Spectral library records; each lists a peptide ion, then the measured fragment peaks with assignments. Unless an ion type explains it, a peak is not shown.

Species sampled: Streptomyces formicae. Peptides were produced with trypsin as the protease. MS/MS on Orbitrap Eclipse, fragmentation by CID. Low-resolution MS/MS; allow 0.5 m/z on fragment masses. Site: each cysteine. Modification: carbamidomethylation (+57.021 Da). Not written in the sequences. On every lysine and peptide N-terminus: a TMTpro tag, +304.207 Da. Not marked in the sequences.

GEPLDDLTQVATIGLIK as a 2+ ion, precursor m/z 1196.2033
451.3[41%] "y1"
491.3[22%] "b2"
564.4[30%] "y2"
734.5[100%] "y4"
735.4[15%] "y4 M+1"
816.5[56%] "b5"
847.6[31%] "y5"
931.4[64%] "b6"
948.6[44%] "y6"
1019.6[80%] "y7"
1020.7[12%] "y7 M+1"
1044.5[42%] "b7"
1118.7[34%] "y8"
1145.7[21%] "b8"
1246.8[18%] "y9"
1273.6[39%] "b9"
1274.6[18%] "b9 M+1"
1347.8[18%] "y10"
1372.7[83%] "b10"
1373.6[30%] "b10 M+1"
1443.8[60%] "b11"
1444.7[22%] "b11 M+1"
1460.9[42%] "y11"
1526.9[25%] "b12-H2O"
1544.8[25%] "b12"
1576.0[49%] "y12"
1577.0[16%] "y12 M+1"
1639.9[90%] "b13-H2O"
1657.9[35%] "b13"
1658.9[15%] "b13 M+1"
1691.0[14%] "y13"
1714.9[21%] "b14"
1828.0[24%] "b15"
1901.1[32%] "y15"
1902.0[17%] "y15 M+1"
1941.0[36%] "b16"
1942.1[17%] "b16 M+1"
Certainty: 99%

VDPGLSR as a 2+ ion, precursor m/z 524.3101
175.1[2%] "y1"
404.3[4%] "b1"
414.2[5%] "y4-H2O"
511.4[4%] "y5-H2O"
515.3[12%] "parent-H2O 2+"
519.3[100%] "b2"
529.3[97%] "y5"
Certainty: 85%